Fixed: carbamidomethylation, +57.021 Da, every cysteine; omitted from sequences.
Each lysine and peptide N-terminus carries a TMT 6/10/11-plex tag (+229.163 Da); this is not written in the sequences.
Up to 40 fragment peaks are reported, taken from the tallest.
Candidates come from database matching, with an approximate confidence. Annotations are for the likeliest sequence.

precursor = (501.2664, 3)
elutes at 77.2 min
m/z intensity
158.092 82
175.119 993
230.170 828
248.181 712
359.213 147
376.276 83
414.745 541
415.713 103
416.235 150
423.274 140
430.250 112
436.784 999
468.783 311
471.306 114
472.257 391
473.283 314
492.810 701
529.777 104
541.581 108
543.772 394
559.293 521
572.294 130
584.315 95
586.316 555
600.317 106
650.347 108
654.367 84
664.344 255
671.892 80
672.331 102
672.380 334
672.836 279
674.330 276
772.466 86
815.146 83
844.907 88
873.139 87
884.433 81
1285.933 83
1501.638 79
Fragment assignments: 158.092 -> y1-NH3; 175.119 -> y1; 230.170 -> intact tag; 359.213 -> b1; 414.745 -> y7++; 415.713 -> b5++; 430.250 -> b2; 472.257 -> y8++; 473.283 -> y4; 543.772 -> b8++; 559.293 -> b3; 572.294 -> y10++; 584.315 -> y5-NH3; 600.317 -> b9++; 664.344 -> b10++; 672.380 -> y6; 884.433 -> b6-NH3
Suggested sequence: EAEDRAQGLQR [99%]
PTMs: only the fixed ones | Formula: C58[13C]4H105N20[15N]O22 | Calculated mass: 1500.7848 Da | Error: -4.9 ppm | Intensity explained: 50% | Bonds covered: 9 of 10 | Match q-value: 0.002 | From protein: Tropomyosin alpha-4 chain (TPM4, P67936) | Residues: 23-33 | Taxon: Homo sapiens | Precursor neutral mass: 1500.777 Da | Specificity: one end was not made by the enzyme

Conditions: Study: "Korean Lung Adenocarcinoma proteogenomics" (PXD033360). Derived from Homo sapiens. The sample: material: lung tissue; clinical group: never-smoker lung adenocarcinoma without EGFR or ALK alteration; extract: tryptic peptides, high-pH reversed-phase fraction, global proteome; fraction: 22. Cleavage enzyme: trypsin. Instrument used: Q Exactive. Fragmentation used: HCD.